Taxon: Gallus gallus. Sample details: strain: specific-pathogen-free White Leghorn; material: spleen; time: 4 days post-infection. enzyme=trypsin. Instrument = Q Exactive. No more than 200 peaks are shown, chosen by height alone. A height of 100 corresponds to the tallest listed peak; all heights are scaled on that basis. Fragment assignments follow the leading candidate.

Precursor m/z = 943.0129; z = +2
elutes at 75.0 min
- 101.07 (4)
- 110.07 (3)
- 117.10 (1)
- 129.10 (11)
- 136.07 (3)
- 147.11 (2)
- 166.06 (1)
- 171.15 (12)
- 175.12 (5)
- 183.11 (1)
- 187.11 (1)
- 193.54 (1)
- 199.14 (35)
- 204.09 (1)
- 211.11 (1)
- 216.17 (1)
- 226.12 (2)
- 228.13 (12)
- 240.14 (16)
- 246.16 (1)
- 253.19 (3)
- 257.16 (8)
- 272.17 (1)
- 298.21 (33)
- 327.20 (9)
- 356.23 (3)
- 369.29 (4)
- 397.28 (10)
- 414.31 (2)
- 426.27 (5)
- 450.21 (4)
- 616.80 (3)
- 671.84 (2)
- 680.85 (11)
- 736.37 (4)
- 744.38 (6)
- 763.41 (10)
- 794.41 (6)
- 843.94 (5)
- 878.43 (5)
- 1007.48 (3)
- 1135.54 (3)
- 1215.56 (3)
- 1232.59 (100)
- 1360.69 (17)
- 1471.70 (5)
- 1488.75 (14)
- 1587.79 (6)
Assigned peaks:
* 175.12 = y1
* 450.21 = y4
* 763.41 = y7
* 878.43 = y8
* 1007.48 = y9
* 1135.54 = y10
* 1232.59 = y11
* 616.80 = y11 2+
* 1360.69 = y12
* 680.85 = y12 2+
* 1488.75 = y13
* 794.41 = y14 2+
* 843.94 = y15 2+
* 199.14 = b2
* 298.21 = b3
* 397.28 = b4
* 1215.56 = y11-NH3
* 671.84 = y12-H2O 2+
* 1471.70 = y13-NH3
* 736.37 = y13-NH3 2+
* 171.15 = a2
* 369.29 = a4
* 226.12 = int PQ
* 228.13 = int VQ
* 257.16 = int QK
* 327.20 = int VVQ
* 356.23 = int VQK
* 426.27 = int VVVQ
* 101.07 = immonium Q
Peptide call: VVVVQKPQEDTVLGSMR
Est. probability: 0.99
Mods: none | Formula: C81H141N23O26S | Mass error: -1.4 ppm | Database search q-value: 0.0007 | Observed mass: 1884.011 Da